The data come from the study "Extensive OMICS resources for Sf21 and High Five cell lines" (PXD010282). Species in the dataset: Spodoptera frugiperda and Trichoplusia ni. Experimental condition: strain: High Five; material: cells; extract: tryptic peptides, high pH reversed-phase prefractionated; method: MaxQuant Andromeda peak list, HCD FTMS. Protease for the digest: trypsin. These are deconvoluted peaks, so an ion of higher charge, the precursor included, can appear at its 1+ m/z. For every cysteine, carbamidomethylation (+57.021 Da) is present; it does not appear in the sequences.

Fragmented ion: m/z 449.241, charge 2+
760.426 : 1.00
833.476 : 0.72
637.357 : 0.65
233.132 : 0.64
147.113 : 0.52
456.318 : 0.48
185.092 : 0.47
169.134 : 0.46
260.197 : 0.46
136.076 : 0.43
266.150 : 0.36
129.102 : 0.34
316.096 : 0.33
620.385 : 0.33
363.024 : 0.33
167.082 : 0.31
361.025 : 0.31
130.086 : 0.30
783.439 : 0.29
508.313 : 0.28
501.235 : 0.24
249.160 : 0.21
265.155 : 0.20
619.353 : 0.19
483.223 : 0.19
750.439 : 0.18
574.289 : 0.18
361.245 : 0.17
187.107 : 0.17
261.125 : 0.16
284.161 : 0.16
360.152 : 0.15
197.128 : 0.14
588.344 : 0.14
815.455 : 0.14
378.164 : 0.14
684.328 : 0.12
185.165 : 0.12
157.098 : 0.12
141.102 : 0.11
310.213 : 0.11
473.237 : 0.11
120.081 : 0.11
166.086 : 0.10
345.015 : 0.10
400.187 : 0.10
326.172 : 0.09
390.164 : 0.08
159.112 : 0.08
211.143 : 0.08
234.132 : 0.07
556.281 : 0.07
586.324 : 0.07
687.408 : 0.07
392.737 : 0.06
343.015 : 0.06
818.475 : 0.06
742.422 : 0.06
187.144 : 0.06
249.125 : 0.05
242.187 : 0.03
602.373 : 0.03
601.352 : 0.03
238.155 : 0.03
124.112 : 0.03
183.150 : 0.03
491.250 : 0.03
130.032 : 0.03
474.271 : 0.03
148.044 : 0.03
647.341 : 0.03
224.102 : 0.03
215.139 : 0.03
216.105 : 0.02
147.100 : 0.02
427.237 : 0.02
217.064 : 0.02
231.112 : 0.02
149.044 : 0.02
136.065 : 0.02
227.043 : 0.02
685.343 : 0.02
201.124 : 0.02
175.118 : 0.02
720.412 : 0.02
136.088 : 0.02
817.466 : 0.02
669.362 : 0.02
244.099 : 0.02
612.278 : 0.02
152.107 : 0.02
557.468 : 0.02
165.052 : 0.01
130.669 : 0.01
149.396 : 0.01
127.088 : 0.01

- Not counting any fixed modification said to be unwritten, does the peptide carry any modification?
  Modified: yes (oxidation on M1).

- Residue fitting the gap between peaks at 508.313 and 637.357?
  The spacing of 129.044 matches glutamate (E), whose residue mass is 129.043.

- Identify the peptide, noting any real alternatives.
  {"M(+15.99)IEFTIK": "secure"}

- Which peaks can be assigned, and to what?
    637.357 y5
  233.132 a2
  147.113 y1
  260.197 y2
  129.102 y1-18
  130.086 y1-17
  508.313 y4
  750.439 y6
  574.289 b5-64
  361.245 y3
  261.125 b2
  360.152 internal EFT-18
  197.128 b2-64
  378.164 internal EFT
  473.237 b4-64
  120.081 Imm-F
  326.172 b3-64
  242.187 y2-18
  491.250 internal IEFT

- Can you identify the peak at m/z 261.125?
  Ion b2 is the peak at m/z 261.125: the first 2 residues (MI), charge 1+.

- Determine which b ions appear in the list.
  b2.

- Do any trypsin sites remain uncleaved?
  Missed sites: 0.